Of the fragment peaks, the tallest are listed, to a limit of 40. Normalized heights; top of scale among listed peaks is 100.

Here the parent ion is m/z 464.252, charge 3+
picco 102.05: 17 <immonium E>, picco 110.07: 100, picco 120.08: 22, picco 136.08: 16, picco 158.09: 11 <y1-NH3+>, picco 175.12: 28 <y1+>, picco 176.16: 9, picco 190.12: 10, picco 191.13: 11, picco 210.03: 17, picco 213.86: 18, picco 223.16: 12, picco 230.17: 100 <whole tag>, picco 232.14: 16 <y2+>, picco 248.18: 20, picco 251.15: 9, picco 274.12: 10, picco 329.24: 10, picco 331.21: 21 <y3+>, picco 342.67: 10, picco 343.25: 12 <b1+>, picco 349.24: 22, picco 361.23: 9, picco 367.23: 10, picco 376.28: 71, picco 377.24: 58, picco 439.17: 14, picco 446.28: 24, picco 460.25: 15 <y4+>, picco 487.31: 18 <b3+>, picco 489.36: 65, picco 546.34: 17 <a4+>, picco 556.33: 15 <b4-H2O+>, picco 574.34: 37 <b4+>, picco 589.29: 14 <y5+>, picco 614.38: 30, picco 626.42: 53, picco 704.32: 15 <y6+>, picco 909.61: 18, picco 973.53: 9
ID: [TMT6plex]-LSGSLDEEVGR
Confidence: confident, 99%
Other possibilities: none found
Theoretical neutral mass: 1389.7303 Da | Bonds covered: 9 of 10 | Source protein: Envoplakin (EVPL, Q92817) | Residues: 1391-1401 | Neutral mass: 1389.734 Da | Stretches of unproven order: S2-G3

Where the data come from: Species: Homo sapiens. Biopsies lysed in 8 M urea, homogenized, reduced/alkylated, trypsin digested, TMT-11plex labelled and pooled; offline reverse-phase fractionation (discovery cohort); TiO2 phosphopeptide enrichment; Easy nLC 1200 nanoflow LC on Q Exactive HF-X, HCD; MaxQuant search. Experimental condition: material: esophageal biopsy; multiplexed: Barrett's esophagus, paired adjacent normal and non-Barrett's control biopsies. Proteins were proteolysed with trypsin. Instrument used: Q Exactive HF-X. These are deconvoluted peaks, so an ion of higher charge, the precursor included, can appear at its 1+ m/z.